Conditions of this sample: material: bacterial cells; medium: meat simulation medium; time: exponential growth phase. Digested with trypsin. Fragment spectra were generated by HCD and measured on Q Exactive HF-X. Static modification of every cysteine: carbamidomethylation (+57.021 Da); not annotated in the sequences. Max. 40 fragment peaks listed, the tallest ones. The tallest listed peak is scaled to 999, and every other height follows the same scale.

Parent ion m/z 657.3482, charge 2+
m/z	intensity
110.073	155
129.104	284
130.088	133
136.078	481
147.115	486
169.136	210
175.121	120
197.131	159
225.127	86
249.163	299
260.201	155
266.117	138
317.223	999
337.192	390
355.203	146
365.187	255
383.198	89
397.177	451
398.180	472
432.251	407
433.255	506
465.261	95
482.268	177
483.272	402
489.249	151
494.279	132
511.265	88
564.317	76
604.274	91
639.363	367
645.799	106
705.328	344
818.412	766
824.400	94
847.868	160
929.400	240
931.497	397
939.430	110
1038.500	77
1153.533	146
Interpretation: EGPVILTDQGER [99%]
Molecular formula: C55H92N16O21 | Precursor error: +14.9 ppm | Explained intensity: 25% | Cleavages seen: 7 of 11 | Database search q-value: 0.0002 | Order not fixed by the main ion series: E1-G2, P3-V4, Q9-E11
Labelled peaks:
110.073	155	unknown
129.104	284	unknown
130.088	133	unknown
136.078	481	unknown
147.115	486	unknown
169.136	210	unknown
175.121	120	y(1)
197.131	159	unknown
225.127	86	unknown
249.163	299	unknown
260.201	155	unknown
266.117	138	b(3)-H2O
317.223	999	unknown
337.192	390	unknown
355.203	146	a(4)
365.187	255	b(4)-H2O
383.198	89	b(4)
397.177	451	unknown
398.180	472	unknown
432.251	407	unknown
433.255	506	unknown
465.261	95	unknown
482.268	177	unknown
483.272	402	unknown
489.249	151	y(4)
494.279	132	unknown
511.265	88	unknown
564.317	76	y(10)++
604.274	91	y(5)
639.363	367	unknown
645.799	106	unknown
705.328	344	y(6)
818.412	766	y(7)
824.400	94	unknown
847.868	160	unknown
929.400	240	unknown
931.497	397	y(8)
939.430	110	unknown
1038.500	77	unknown
1153.533	146	unknown